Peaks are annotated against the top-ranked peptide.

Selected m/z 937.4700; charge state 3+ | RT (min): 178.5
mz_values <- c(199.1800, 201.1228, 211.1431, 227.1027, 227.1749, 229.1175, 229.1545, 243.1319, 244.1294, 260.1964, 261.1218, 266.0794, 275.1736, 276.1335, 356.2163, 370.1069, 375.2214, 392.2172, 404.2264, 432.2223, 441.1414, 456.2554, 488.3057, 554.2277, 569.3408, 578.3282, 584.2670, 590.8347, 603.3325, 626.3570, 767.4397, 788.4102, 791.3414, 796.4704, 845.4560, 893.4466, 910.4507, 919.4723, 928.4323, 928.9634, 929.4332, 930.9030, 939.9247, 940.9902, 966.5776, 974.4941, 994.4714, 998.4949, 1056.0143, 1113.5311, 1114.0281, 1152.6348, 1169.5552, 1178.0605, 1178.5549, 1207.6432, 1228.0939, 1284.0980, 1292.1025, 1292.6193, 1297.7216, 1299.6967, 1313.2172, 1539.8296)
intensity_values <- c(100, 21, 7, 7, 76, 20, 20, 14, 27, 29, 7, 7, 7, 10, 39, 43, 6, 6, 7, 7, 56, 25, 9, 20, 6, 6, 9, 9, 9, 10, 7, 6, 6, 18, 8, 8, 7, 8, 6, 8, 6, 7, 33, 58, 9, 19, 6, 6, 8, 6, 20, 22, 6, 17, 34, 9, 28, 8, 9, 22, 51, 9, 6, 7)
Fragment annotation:
260.1964	y2
375.2214	y3
488.3057	y4
603.3325	y5
845.4560	y7
974.4941	y8
1297.7216	y11
940.9902	y16^2
998.4949	y17^2
1056.0143	y18^2
1113.5311	y19^2
1178.0605	y20^2
1292.1025	y22^2
227.1749	b2
356.2163	b3
1169.5552	y20-17^2
199.1800	a2
201.1228	internal EV-28
211.1431	internal PL
227.1027	internal PE
229.1175	internal EV
243.1319	internal LE
584.2670	internal PEDNK
1114.0281	y19^2+i
1178.5549	y20^2+i
First choice: LLEVEDDDPEDNKPLLEELDIDLK via the M+1 peak
P(correct): 90%
Chemical formula: C122H197N27O48; Calculated monoisotopic mass: 2808.3804 Da; Share of listed intensity explained: 53%; Backbone bonds with an ion: 14 of 23

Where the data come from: Sample source (organism): Homo sapiens. The sample: material: cultured cells; medium: RPMI 1640 with 10% fetal calf serum. Fragmentation = HCD.